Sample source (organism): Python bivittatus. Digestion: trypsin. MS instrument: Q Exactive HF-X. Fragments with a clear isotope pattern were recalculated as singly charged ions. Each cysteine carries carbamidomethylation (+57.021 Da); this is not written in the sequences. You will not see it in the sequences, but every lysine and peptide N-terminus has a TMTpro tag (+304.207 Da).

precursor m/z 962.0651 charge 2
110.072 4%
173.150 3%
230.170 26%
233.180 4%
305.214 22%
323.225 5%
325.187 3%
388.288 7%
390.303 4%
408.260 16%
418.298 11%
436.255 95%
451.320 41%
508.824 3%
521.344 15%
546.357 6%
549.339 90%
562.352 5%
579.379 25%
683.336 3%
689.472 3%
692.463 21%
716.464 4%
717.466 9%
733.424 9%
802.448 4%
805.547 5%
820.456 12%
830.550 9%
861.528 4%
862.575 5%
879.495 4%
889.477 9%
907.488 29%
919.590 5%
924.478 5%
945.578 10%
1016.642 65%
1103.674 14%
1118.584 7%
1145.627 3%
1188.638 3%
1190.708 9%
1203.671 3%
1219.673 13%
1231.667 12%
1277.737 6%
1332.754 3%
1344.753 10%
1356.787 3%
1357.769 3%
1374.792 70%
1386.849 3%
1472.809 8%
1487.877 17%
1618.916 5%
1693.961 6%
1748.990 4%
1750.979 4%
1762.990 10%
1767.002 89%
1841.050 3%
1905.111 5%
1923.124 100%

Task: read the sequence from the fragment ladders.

Charge 2+ and m/z 962.0651 put the neutral mass of the precursor at 1922.116 Da.

We read the y series from the C-terminus, starting from water plus a proton (19.018):
y1 451.320: +432.302 = K(+304.21)
y2 579.379: +128.059 = Q
y3 692.463: +113.084 = L/I
y4 805.547: +113.084 = L/I
y5 862.575: +57.028 = G
y6 919.590: +57.015 = G
y7 1016.642: +97.052 = P
y8 1103.674: +87.032 = S
y9 1190.708: +87.034 = S
y10 1277.737: +87.029 = S
y11 1374.792: +97.055 = P
y12 1487.877: +113.085 = L/I
MH+ - last y ion: 435.25 = M with the terminal +304.21

Beginning at a proton (1.007), read the b ions from the N-terminus:
b1 436.255: +435.248 = M with the terminal +304.21
b2 549.339: +113.084 = L/I
b4 733.424: +184.085 = possibly P + S (order not shown)
b5 820.456: +87.032 = S
b6 907.488: +87.032 = S
b 1118.584: +211.096 = possibly N + P (order not shown)
b 1231.667: +113.083 = L/I
b 1344.753: +113.086 = L/I
b 1472.809: +128.056 = Q
Delta (MH+ - H2O - last b): 432.30 = K(+304.21)

The match is MLPSSSPGGLLQK (calculated mass 1922.116 Da). The mass differences alone cannot distinguish L from I.

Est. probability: 99%
Peaks accounted for: [(305.214, "whole tag"), (325.187, "int PGGL"), (408.260, "a_1"), (436.255, "b_1"), (451.320, "y_1"), (508.824, "y_7^2"), (521.344, "a_2"), (549.339, "b_2"), (562.352, "y_2-NH3"), (579.379, "y_2"), (692.463, "y_3"), (733.424, "b_4"), (802.448, "b_5-H2O"), (805.547, "y_4"), (820.456, "b_5"), (862.575, "y_5"), (879.495, "a_6"), (889.477, "b_6-H2O"), (907.488, "b_6"), (919.590, "y_6"), (1016.642, "y_7"), (1103.674, "y_8"), (1118.584, "b_9"), (1190.708, "y_9"), (1203.671, "a_10"), (1231.667, "b_10"), (1277.737, "y_10"), (1344.753, "b_11"), (1356.787, "y_11-H2O"), (1357.769, "y_11-NH3"), (1374.792, "y_11"), (1472.809, "b_12"), (1487.877, "y_12"), (1923.124, "p")]